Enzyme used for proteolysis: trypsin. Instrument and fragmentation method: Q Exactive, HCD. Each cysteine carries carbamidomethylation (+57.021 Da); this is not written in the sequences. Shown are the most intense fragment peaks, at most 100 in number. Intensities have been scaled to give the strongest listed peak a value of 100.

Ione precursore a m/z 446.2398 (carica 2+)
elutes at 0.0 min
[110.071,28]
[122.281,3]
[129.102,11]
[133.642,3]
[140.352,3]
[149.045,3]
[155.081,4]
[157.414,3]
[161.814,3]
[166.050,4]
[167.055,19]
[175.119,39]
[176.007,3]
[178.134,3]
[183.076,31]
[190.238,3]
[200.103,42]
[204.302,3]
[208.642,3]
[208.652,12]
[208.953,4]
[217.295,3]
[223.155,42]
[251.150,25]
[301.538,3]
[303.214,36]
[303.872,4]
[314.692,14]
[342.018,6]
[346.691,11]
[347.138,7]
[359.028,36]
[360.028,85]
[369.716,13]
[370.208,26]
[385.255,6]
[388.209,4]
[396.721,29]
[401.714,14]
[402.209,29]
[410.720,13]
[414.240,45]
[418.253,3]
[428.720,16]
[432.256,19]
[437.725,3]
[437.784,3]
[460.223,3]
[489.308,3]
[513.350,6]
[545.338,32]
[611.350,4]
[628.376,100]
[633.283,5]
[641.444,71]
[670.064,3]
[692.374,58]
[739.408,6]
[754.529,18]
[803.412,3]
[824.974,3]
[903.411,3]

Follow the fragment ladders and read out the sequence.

Precursor neutral mass is 890.465 Da (m/z 446.2398, charge state 2+).

y ions: C-terminus first, starting mass water plus a proton (19.018):
y1 175.119: +156.101 = R
y2 303.214: +128.095 = K
y3 432.256: +129.042 = E
y4 545.338: +113.082 = L/I
y5 692.374: +147.036 = M(+15.99)
Last y -> MH+ (whole peptide): 199.10 = perhaps A + Q (order unknown)

Take a proton (1.007) as the start and read the b series from the N-terminus:
b2 200.103: +199.096 = perhaps A + Q (order unknown)
b3 347.138: +147.035 = M(+15.99)
b4 460.223: +113.085 = L/I
Gap from the last b ion to MH+ - H2O: 413.24 = a gap, left open

Putting the steps together: [gap 199.096]M[+15.9949]LEKR. This is not a full sequence. L = Leu or Ile.

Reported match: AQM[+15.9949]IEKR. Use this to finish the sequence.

199.096 = AQ (calculated 199.096)
Calculated mass 890.464 Da; observed 890.465 Da.

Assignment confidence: 0.99
Annotated peaks: 175.119 = y(1), 183.076 = b(2)-17, 200.103 = b(2), 303.214 = y(2), 314.692 = y(5)-64^2, 346.691 = y(5)^2, 347.138 = b(3), 401.714 = y(6)-18^2, 402.209 = y(6)-17^2, 410.720 = y(6)^2, 414.240 = parent-64^2, 432.256 = y(3), 437.725 = parent-17^2, 460.223 = b(4), 545.338 = y(4), 628.376 = y(5)-64, 692.374 = y(5), 803.412 = y(6)-17